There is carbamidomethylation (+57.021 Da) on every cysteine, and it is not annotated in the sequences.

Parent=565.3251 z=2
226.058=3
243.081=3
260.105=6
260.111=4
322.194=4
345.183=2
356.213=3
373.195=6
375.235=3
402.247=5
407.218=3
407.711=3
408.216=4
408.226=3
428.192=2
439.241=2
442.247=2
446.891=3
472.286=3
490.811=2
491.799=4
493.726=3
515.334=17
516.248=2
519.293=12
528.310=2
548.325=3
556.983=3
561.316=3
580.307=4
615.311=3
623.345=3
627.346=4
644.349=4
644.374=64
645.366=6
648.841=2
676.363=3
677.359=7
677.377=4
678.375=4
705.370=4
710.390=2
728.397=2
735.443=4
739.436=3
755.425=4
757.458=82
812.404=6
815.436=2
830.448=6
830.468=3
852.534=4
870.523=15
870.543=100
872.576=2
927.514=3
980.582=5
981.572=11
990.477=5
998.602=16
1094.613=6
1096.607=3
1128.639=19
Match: MQLIELLNR
Confidence: 0.99
Chemical formula: C49H88N14O14S
Calculated mass: 1128.6325 Da
Error: +2.8 ppm
Share of listed intensity explained: 62%
Bond coverage: 6 of 8
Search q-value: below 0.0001
Organism: Chryseobacterium nematophagum
Order taken from the database: L7-R9
Ions assigned: b2-NH3 at 243.081, b2 at 260.105, b3 at 373.195, y3 at 402.247, y4 at 515.334, b5 at 615.311, y5-NH3 at 627.346, y5 at 644.374, b6-H2O at 710.390, b6 at 728.397, y6-H2O at 739.436, y6 at 757.458, y7-H2O at 852.534, y7 at 870.543, y8-H2O at 980.582, y8-NH3 at 981.572, y8 at 998.602

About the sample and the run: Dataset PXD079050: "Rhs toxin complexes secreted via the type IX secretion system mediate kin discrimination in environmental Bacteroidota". In terms of species, the sample is from Chryseobacterium nematophagum. The sample: material: culture supernatant (secreted proteins); time: overnight culture; extract: TCA precipitation. Protein digestion was performed with trypsin. MS/MS acquired on timsTOF HT.